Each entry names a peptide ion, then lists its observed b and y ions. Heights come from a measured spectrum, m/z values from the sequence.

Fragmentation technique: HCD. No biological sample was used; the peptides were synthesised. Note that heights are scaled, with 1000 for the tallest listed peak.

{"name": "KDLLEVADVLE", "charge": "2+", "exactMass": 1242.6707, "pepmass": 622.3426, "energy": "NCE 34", "mz_array": [148.06, 244.13, 261.14, 349.71, 357.21, 360.21, 442.74, 470.30, 475.24, 492.27, 546.28, 599.34, 645.35, 698.41, 769.45, 774.39, 884.47, 983.54, 1096.62], "intensity_array": [1000, 73, 917, 25, 125, 19, 60, 120, 6, 7, 9, 194, 7, 222, 114, 3, 732, 637, 83], "ann": ["y_1", "b_2", "y_2", "b_6++", "b_3", "y_3", "b_8++", "b_4", "y_4", "b_9++", "y_5", "b_5", "y_6", "b_6", "b_7", "y_7", "b_8", "b_9", "b_10"]}

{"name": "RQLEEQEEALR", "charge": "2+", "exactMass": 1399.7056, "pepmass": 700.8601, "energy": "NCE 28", "mz_array": [175.12, 359.24, 488.28, 656.34, 913.44, 1042.48, 1113.52, 1226.60, 1244.61], "intensity_array": [1000, 698, 278, 298, 301, 279, 270, 276, 334], "ann": ["y_1", "y_3", "y_4", "b_5", "b_7", "b_8", "b_9", "b_10", "y_10"]}

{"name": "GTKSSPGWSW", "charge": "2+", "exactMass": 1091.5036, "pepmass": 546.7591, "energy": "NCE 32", "mz_array": [159.08, 205.10, 292.13, 401.20, 461.24, 615.31, 632.28, 801.39, 888.42, 934.44], "intensity_array": [118, 1000, 622, 27, 90, 119, 134, 176, 142, 48], "ann": ["b_2", "y_1", "y_2", "b_8++", "b_5", "b_7", "y_5", "b_8", "b_9", "y_8"]}

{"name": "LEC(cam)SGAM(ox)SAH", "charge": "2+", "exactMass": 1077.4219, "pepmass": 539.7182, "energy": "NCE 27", "mz_array": [156.08, 227.11, 243.13, 314.15, 338.64, 403.16, 418.65, 461.18, 483.18, 532.22, 589.24, 676.27, 836.30, 965.35], "intensity_array": [159, 38, 641, 92, 37, 187, 773, 87, 67, 83, 438, 517, 1000, 99], "ann": ["y_1", "y_2", "b_2", "y_3", "y_7++", "b_3", "y_8++", "y_4", "y_9++", "y_5", "y_6", "y_7", "y_8", "y_9"]}

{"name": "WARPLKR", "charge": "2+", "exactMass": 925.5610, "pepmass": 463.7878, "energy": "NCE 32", "mz_array": [175.12, 258.12, 370.75, 414.22, 513.35, 752.46], "intensity_array": [1000, 104, 88, 217, 406, 577], "ann": ["y_1", "b_2", "y_6++", "b_3", "y_4", "b_6"]}